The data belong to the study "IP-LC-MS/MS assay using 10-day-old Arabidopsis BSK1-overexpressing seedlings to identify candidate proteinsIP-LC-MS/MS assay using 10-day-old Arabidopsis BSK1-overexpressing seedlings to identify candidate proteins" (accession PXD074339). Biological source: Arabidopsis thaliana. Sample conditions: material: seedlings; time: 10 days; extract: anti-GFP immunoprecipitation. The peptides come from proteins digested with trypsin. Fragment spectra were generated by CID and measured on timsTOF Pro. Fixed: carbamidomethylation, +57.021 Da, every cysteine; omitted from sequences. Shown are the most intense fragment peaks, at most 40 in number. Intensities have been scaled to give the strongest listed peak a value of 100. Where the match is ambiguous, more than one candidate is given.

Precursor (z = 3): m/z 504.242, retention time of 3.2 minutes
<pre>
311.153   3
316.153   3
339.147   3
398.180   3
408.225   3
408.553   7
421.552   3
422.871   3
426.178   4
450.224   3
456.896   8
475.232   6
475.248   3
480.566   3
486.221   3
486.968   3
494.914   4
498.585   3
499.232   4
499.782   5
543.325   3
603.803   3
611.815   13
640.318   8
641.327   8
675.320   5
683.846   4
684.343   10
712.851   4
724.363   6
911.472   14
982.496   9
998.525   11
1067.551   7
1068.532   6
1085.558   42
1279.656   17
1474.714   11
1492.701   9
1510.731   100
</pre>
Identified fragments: 684.343: y5 | 911.472: y8 +GLG | 998.525: y9 +S | 1085.558: y10 +S | 611.815: y11(2+) +H | 1279.656: y12 +G | 640.318: y12(2+) | 683.846: y13(2+) +S | 426.178: b5 | 724.363: y6-17 | 1067.551: y10-18 | 1068.532: y10-17 | 675.320: y13-17(2+) | 398.180: a5 | 1510.731: precursor | 339.147: int GSGH
Candidates:
* SGSGHSSGLGHRESR (0.99)
Molecular formula: C58H95N25O23
Calculated mass: 1509.7033 Da
Backbone bonds with an ion: 7 of 14
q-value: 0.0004
Protein match: Hornerin (HRNR, Q86YZ3)
Protein's organism: Homo sapiens
Specificity: one end was not made by the enzyme
Stretches of unproven order: S1-G2, G8-G10, H11-R15